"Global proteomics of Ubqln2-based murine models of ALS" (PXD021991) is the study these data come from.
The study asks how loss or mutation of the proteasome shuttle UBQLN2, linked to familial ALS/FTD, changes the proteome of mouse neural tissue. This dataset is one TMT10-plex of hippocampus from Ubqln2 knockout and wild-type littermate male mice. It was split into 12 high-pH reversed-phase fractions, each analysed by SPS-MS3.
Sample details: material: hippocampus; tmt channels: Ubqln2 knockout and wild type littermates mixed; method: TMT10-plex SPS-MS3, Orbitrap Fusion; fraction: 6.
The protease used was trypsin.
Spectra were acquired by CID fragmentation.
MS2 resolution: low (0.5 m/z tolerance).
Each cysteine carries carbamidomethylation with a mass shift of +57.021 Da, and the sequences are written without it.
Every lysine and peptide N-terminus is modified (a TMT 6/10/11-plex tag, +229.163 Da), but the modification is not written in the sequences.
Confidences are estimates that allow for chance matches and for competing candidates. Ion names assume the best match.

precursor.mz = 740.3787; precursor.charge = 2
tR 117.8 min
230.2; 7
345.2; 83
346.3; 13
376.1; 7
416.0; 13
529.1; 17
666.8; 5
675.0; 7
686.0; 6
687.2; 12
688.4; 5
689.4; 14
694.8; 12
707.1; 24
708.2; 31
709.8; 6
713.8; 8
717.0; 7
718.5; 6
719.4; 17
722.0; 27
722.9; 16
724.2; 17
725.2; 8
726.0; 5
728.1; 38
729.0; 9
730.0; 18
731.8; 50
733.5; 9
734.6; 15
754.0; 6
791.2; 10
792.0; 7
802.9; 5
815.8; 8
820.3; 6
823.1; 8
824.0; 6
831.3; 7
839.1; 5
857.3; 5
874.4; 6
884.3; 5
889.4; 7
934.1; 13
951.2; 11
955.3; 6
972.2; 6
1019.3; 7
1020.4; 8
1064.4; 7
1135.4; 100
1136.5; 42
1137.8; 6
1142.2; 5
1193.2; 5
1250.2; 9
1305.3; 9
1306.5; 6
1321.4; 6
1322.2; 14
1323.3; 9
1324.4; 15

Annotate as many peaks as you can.
- y7, 791.2
- y8 +C, 951.2
- y9 +I, 1064.4
- y10 +A, 1135.4
- b2 +DA, 416.0
- b3 +I, 529.1
- b4 +C, 689.4
- b5 +M, 820.3
- b7 +SL, 1020.4
- b10 +DGL, 1305.3
- b6-H2O, 889.4
- y3 or b1, 345.2
- y10 M+1, 1136.5

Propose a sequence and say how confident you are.
1. DAICMSLDGLR (confidence 0.99)

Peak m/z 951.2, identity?
It is y8 at m/z 951.2: the last 8 residues (CMSLDGLR), charge 1+.

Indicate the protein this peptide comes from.
Brefeldin A-inhibited guanine nucleotide-exchange protein 3 (ARFGEF3, Q5TH69, Homo sapiens), residues 909 to 919; number of other genes with the same peptide: 1.

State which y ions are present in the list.
y7, y8, y9 and y10.

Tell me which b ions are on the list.
b2, b3, b4, b5, b7 and b10.